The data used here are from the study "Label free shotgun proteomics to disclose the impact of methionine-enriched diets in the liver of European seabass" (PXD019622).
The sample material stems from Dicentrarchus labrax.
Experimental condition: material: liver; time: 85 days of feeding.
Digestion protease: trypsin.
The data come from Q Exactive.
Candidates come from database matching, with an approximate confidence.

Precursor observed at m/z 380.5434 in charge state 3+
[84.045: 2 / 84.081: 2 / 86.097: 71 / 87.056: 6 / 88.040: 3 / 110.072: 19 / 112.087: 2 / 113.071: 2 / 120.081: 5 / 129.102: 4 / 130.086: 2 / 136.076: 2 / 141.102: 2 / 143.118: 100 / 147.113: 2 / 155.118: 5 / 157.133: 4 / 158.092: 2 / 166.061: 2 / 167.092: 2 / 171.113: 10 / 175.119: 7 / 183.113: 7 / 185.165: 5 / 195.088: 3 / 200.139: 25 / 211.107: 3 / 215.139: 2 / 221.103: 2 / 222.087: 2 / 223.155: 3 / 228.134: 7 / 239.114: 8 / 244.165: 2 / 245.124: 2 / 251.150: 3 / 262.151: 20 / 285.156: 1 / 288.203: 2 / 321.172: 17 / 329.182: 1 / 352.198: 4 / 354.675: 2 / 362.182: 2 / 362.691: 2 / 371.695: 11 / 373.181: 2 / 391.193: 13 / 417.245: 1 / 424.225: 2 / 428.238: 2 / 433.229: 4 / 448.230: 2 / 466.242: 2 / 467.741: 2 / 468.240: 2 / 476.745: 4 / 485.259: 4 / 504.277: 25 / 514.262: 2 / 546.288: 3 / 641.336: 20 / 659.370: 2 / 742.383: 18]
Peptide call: GINLTHIESR 0.99
Molecular formula: C48H82N16O16
Intensity explained: 83%
Bond coverage: 8 of 9
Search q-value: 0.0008
Organism: Dicentrarchus labrax
Precursor neutral mass: 1138.608 Da
Order taken from the database: G1-I2
Matched peaks:
143.118,a2
86.097,Imm-L/I
200.139,internal IN-CO
504.277,y4
641.336,y5
262.151,y2
110.072,Imm-H
742.383,y6
321.172,y5++
391.193,y3
371.695,y6++
171.113,b2
239.114,internal TH
228.134,internal IN
175.119,y1
87.056,Imm-N
476.745,y8-NH3++
485.259,y8++
352.198,internal LTH
223.155,internal HI-CO
251.150,internal HI
428.238,y7++
112.087,Imm-R-NH3
362.691,y6-H2O++
158.092,y1-NH3
245.124,y2-NH3
373.181,y3-H2O
466.242,internal NLTH
84.045,Imm-E-H2O
215.139,internal LT
221.103,internal TH-H2O
285.156,b3
329.182,internal NLT